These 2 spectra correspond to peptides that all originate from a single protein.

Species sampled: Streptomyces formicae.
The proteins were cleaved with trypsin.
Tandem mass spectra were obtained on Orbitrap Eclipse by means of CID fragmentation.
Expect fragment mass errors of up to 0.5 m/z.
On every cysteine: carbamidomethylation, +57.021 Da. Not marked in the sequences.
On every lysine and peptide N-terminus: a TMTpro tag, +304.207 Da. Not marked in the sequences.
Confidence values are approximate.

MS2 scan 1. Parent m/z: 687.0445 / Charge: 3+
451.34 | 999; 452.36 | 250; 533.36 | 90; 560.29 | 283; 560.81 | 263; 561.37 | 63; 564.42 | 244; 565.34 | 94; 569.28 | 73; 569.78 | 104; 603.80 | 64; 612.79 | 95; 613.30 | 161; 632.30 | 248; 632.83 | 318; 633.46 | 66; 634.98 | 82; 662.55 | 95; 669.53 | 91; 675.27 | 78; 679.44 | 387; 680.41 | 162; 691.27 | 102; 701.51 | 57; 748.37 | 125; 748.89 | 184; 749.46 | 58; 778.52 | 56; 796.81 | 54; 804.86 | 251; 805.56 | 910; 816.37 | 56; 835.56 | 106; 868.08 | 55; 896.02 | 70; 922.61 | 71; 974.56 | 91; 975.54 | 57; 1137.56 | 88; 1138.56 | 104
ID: LDPADGTYSGVDIK, almost certain
What each peak is: y1 at 451.34, y1+i at 452.36, b2 at 533.36, b8-H2O^2 at 560.29, y2 at 564.42, y2+i at 565.34, b8^2 at 569.78, b9-H2O^2 at 603.80, b9^2 at 612.79, b10-H2O^2 at 632.30, y3 at 679.44, y3+i at 680.41, b11^2 at 691.27, b4 at 701.51, b12^2 at 748.37, y4 at 778.52, b13^2 at 804.86, b5 at 816.37, y5 at 835.56, y6 at 922.61, b7 at 974.56, b7+i at 975.54, b8 at 1137.56

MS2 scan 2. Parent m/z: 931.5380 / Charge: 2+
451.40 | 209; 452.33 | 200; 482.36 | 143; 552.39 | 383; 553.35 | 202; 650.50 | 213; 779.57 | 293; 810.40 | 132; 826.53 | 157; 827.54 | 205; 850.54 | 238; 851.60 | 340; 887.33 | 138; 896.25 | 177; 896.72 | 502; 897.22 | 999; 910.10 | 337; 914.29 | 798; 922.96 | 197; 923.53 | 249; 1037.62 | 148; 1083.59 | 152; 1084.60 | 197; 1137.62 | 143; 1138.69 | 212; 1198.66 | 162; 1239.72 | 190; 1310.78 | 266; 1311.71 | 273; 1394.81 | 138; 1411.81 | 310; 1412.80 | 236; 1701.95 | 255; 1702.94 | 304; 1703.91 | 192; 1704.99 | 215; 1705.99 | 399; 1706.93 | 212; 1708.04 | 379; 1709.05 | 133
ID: FTATTWANLTK, almost certain
What each peak is: y1 at 451.40, b1 at 452.33, y2 at 552.39, b2 at 553.35, y4 at 779.57, b5 at 826.53, y5 at 850.54, b7 at 1083.59, y7 at 1137.62, b9 at 1310.78, b9+i at 1311.71, b10-NH3 at 1394.81, b10 at 1411.81, b10+i at 1412.80

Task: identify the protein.
Cyclohexadienyl dehydratase (KY5_0958c, A0A291Q3A5).

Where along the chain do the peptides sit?
LDPADGTYSGVDIK (65-78), FTATTWANLTK (93-103).

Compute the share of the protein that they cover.
The covered part amounts to 25 of 275 residues (9%).